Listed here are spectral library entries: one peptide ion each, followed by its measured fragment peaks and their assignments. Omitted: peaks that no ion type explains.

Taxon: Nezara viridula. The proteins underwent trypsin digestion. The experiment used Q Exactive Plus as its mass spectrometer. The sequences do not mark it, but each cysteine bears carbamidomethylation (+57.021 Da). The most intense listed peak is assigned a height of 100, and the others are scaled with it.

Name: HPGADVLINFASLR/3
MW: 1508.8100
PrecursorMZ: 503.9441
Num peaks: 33
110.071 8 imm(H)
120.081 46 imm(F)
158.091 3 y1-NH3
173.127 2 internal SL-CO
175.119 20 y1
199.180 5 internal LI-CO
201.123 3 internal SL
227.174 2 internal LI
228.133 10 internal IN
234.123 7 internal NF-CO
235.119 30 b2
262.117 6 internal NF
274.129 2 b3-H2O
341.146 12 internal PGAD
343.159 2 internal GADV
375.234 29 y3
429.247 2 y4-NH3
440.212 8 internal PGADV
446.271 51 y4
460.191 7 b5-H2O
478.204 10 b5
549.276 10 a6
553.296 6 internal PGADVL
559.263 12 b6-H2O
577.271 62 b6
593.339 41 y5
662.362 14 a7
672.344 17 b7-H2O
690.356 100 b7
707.381 97 y6
803.438 29 b8
820.466 17 y7
917.483 7 b9
Assignment confidence: 99%

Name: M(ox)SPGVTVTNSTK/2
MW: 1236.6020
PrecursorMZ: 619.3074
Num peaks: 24
129.102 4 y1-H2O
130.086 4 y1-NH3
147.112 3 y1
155.081 16 internal PG
171.075 4 b2-CH4SO
207.079 42 a2
235.074 48 b2
254.149 11 internal PGV
335.192 4 y3
449.234 3 y4
470.207 3 b5-H2O
488.213 3 b5
502.273 100 y10²⁺
536.788 5 y11-H2O²⁺
550.282 15 y5
587.307 3 parent-CH4SO²⁺
610.304 12 parent-H2O²⁺
610.790 3 parent-NH3²⁺
649.346 11 y6
750.396 50 y7
849.464 11 y8
906.487 27 y9
985.527 4 y10-H2O
1003.537 76 y10
Assignment confidence: 99%

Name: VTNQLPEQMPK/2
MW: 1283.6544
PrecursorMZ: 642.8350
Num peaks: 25
101.071 11 imm(Q)
104.053 4 imm(M)
129.102 25 y1-H2O
130.086 4 y1-NH3
147.113 4 y1
173.129 17 a2
183.113 3 b2-H2O
201.124 12 b2
216.098 5 internal TN
243.109 24 internal NQ
244.165 17 y2
297.155 3 b3-H2O
315.166 3 b3
344.156 14 internal TNQ
355.161 8 internal PEQ
375.205 5 y3
443.223 10 b4
457.241 5 internal TNQL
486.202 9 internal PEQM
503.264 4 y4
556.310 8 b5
729.359 100 y6
842.450 25 y7
970.499 5 y8
1084.537 10 y9
Assignment confidence: 99%

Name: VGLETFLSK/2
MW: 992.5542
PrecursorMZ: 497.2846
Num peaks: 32
72.081 100 imm(V)
84.045 2 imm(E-H2O)
84.081 8 imm(K-NH3)
86.097 70 imm(L/I)
102.055 2 imm(E)
120.081 14 imm(F)
129.102 13 a2
130.086 4 y1-NH3
143.118 5 internal GL-CO
147.113 8 y1
157.097 18 b2
171.112 4 internal GL
201.124 2 internal LS
215.139 5 internal LE-CO
216.134 2 y2-H2O
234.145 11 y2
243.135 5 internal LE
249.123 1 internal TF
270.180 4 b3
347.228 7 y3
360.156 2 internal ETF-H2O
378.166 3 internal ETF
410.234 2 y7-H2O²⁺
419.239 3 y7²⁺
491.248 2 internal LETF
494.296 6 y4
595.345 19 y5
706.379 5 y6-H2O
724.386 25 y6
837.468 10 y7
876.479 2 y8-H2O
894.492 37 y8
Assignment confidence: 99%

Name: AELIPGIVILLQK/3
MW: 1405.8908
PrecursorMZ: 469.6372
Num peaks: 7
155.082 27 internal PG
201.087 54 b2
268.167 28 internal IPG
314.170 54 b3
388.255 43 y3
501.337 100 y4
614.422 90 y5
Assignment confidence: 99%

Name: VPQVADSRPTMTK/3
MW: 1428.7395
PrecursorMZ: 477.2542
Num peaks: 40
101.071 5 imm(Q)
104.053 2 imm(M)
129.102 18 y1-H2O
130.086 14 y1-NH3
143.118 12 internal VA-CO
147.113 19 y1
169.134 10 a2
171.113 5 internal VA
197.129 7 b2
198.123 8 internal PQ-CO
200.139 7 internal QV-CO
226.118 39 internal PQ
228.134 3 internal QV
230.149 3 y2-H2O
248.160 8 y2
325.187 12 b3
379.199 2 y3
396.226 1 internal PQVA
401.717 4 y7-H2O²⁺
410.720 100 y7²⁺
414.198 1 internal QVAD
424.257 2 b4
444.231 58 y12³⁺
468.234 3 y8²⁺
503.753 14 y9²⁺
511.251 24 internal PQVAD
544.279 3 y10-H2O²⁺
553.287 34 y10²⁺
577.301 5 y5
593.288 4 b6-NH3
608.311 12 y11-H2O²⁺
608.806 23 y11-NH3²⁺
610.317 5 b6
617.317 16 y11²⁺
657.331 2 y12-NH3²⁺
665.842 22 y12²⁺
820.433 8 y7
935.461 4 y8
1006.497 11 y9
1105.556 7 y10
Assignment confidence: 99%